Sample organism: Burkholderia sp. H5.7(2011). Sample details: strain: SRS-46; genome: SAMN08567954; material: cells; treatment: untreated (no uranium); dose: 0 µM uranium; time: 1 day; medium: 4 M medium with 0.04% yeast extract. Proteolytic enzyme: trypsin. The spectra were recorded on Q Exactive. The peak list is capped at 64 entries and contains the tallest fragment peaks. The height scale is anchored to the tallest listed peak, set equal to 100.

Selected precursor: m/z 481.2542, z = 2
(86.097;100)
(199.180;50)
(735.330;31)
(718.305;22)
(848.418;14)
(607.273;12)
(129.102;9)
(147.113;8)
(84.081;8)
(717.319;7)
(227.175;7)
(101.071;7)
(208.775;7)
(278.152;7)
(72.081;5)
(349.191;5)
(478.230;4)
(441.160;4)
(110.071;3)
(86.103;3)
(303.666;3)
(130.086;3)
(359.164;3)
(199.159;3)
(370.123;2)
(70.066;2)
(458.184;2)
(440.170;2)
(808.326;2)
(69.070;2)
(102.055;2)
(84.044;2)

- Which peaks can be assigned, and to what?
  imm(E-H2O) = 84.044 | imm(K-NH3) = 84.081 | imm(L/I) = 86.097 | imm(Q) = 101.071 | imm(E) = 102.055 | y1-H2O+ = 129.102 | y1-NH3+ = 130.086 | y1+ = 147.113 | a2+ = 199.180 | b2+ = 227.175 | y2+ = 278.152 | y3+ = 349.191 | y6-H2O++ = 359.164 | internal-QEEA = 458.184 | y4+ = 478.230 | y5+ = 607.273 | y6-H2O+ = 717.319 | y6-NH3+ = 718.305 | y6+ = 735.330 | y7+ = 848.418

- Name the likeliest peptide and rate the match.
    IIQEEAMK (confident)

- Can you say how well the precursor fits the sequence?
  That is an error of -1.2 ppm, since the calculated m/z is 481.2548.

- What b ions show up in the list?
  b2.

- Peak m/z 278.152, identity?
  The signal at m/z 278.152 corresponds to y2+, namely the last 2 residues (MK), charge 1+.

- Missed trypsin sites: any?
  No missed cleavages.